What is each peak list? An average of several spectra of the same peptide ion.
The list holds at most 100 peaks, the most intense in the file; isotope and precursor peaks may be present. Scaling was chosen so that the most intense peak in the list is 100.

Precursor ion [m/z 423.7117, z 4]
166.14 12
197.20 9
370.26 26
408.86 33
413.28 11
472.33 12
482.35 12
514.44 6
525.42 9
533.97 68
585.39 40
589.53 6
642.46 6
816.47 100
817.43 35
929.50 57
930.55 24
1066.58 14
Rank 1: FDLLHHLGSSHGESR
Conf.: good
PTMs: none; Cleavages seen: 4 of 14
Fragment ions:
- 585.39: y5
- 816.47: y8
- 408.86: y8 2+
- 929.50: y9
- 1066.58: y10
- 533.97: y10 2+
- 370.26: b10 3+
- 642.46: b12-H2O 2+
- 817.43: y8 isotope
- 930.55: y9 isotope

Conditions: Organism of origin: Zea mays. Ions fragmented via HCD. MS2 resolution: low (0.5 m/z tolerance).